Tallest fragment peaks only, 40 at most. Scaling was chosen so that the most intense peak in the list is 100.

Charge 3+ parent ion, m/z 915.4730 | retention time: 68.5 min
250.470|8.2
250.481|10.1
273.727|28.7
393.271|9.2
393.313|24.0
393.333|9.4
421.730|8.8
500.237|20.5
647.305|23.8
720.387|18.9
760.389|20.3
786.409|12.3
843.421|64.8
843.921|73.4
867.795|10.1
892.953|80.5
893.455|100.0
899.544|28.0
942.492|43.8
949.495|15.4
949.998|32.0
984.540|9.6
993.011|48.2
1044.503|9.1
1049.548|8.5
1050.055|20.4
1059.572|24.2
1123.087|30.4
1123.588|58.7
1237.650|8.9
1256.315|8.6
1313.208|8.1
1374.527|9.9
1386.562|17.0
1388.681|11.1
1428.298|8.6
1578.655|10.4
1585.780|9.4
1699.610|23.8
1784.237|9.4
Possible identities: no peptide assigned
Neutral mass: 2743.397 Da

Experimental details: The digest was prepared with trypsin. Instrument: LTQ Orbitrap (fragmentation by CID).